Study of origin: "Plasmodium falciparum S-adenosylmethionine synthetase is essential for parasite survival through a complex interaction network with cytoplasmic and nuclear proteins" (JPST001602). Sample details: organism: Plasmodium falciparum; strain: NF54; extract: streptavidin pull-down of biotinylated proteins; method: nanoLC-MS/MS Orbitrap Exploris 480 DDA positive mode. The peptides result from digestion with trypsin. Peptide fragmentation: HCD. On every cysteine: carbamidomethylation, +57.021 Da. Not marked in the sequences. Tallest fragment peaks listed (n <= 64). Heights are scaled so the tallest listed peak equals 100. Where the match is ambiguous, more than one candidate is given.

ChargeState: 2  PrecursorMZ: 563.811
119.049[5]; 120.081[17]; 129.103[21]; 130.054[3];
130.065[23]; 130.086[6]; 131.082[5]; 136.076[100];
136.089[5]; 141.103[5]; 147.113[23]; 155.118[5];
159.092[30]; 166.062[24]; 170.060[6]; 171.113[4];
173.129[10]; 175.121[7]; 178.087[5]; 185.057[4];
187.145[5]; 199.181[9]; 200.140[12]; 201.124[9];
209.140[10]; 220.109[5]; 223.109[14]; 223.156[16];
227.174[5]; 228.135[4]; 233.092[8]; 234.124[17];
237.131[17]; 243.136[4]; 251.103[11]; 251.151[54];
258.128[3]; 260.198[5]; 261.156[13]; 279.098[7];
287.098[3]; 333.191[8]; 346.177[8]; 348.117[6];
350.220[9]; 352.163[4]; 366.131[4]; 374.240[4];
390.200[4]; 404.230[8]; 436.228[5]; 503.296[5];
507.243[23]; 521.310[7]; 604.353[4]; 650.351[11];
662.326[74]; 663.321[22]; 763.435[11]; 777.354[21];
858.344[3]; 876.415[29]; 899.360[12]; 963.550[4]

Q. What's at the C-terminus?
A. K, lysine.

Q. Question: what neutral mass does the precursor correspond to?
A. 1125.607 Da, i.e. (m/z − 1.00728) × 2.

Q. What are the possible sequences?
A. YSLIEFINK, 0.99

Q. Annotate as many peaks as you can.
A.
- y1+, 147.113
- y2+, 261.156
- y3+, 374.240
- y4+, 521.310
- y5+, 650.351
- y6+, 763.435
- y8+, 963.550
- b2+, 251.103
- y1-H2O+, 129.103
- y1-NH3+, 130.086
- y4-H2O+, 503.296
- b2-H2O+, 233.092
- b3-H2O+, 346.177
- a2+, 223.109
- internal-IEF, 390.200
- imm F, 120.081
- imm Y, 136.076

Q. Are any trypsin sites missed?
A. None.

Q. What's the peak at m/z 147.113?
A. You are looking at y1+ at m/z 147.113, which corresponds to the last residue (K), charge 1+.

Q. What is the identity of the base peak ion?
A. m/z 136.076 = imm Y; the immonium ion of tyrosine.

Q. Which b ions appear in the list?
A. b2.